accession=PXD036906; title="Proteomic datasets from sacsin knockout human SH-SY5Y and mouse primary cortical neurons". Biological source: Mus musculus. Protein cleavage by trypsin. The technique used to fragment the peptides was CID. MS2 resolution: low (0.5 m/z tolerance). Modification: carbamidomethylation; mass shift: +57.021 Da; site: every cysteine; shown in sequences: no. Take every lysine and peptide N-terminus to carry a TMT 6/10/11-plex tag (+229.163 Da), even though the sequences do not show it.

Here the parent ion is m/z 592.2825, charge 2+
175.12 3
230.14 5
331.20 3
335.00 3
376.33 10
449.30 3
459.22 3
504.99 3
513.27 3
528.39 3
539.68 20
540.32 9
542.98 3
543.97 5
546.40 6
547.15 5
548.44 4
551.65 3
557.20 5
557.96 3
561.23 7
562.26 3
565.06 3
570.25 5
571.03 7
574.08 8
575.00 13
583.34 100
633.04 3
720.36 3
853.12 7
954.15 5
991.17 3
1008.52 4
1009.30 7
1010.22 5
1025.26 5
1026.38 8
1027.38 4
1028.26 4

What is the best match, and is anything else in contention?
* TQSSSCER - 98%

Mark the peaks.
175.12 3 y1
230.14 5 unassigned
331.20 3 b1
335.00 3 unassigned
376.33 10 unassigned
449.30 3 unassigned
459.22 3 b2
504.99 3 unassigned
513.27 3 unassigned
528.39 3 unassigned
539.68 20 unassigned
540.32 9 unassigned
542.98 3 unassigned
543.97 5 unassigned
546.40 6 unassigned
547.15 5 unassigned
548.44 4 unassigned
551.65 3 unassigned
557.20 5 unassigned
557.96 3 unassigned
561.23 7 unassigned
562.26 3 unassigned
565.06 3 unassigned
570.25 5 unassigned
571.03 7 unassigned
574.08 8 unassigned
575.00 13 unassigned
583.34 100 parent-H2O^2+
633.04 3 b4
720.36 3 b5
853.12 7 y7
954.15 5 unassigned
991.17 3 unassigned
1008.52 4 unassigned
1009.30 7 b7
1010.22 5 b7 isotope
1025.26 5 unassigned
1026.38 8 unassigned
1027.38 4 unassigned
1028.26 4 unassigned